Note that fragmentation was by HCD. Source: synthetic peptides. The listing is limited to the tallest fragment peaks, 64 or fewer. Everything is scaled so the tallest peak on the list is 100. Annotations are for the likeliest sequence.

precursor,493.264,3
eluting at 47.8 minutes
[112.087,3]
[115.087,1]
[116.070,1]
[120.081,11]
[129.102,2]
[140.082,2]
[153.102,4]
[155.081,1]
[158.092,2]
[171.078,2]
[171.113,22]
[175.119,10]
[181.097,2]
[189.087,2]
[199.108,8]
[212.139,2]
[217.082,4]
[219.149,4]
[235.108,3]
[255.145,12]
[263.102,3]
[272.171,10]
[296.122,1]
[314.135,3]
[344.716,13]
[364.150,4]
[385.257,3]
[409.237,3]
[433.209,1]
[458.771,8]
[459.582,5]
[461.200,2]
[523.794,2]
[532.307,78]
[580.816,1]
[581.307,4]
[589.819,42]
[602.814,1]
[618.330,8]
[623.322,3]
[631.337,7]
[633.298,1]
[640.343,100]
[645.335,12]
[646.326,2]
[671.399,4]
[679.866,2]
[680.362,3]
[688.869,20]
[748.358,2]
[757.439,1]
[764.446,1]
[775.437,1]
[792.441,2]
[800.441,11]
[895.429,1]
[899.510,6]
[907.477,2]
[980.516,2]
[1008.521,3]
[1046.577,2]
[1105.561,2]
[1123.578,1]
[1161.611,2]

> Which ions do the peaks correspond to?
y10(2+) 640.343, y8(2+) 532.307, y9(2+) 589.819, a2 171.113, y11(2+) 688.869, y5(2+) 344.716, y2-NH3 255.145, imm. F 120.081, y6-NH3 800.441, y1 175.119, y2 272.171, b2 199.108, y7(2+) 458.771, y10-H2O(2+) 631.337, y7-NH3 899.510, y11(3+) 459.582, TDF internal 364.150, TD internal 217.082, y5-NH3 671.399, y9-NH3(2+) 581.307, y6(2+) 409.237, PTD internal 314.135, y3 385.257, DF-CO internal 235.108, DF internal 263.102, y11-NH3(2+) 680.362, imm. R-NH3 112.087, y8-NH3 1046.577, b2-H2O 181.097, y8-NH3(2+) 523.794, y11-H2O(2+) 679.866, y1-NH3 158.092, TD-CO internal 189.087, y9-NH3 1161.611, PTDF internal 461.200, y9-H2O(2+) 580.816, PTD-H2O internal 296.122

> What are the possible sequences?
- TPTDFVERFLPR	very strong, 99%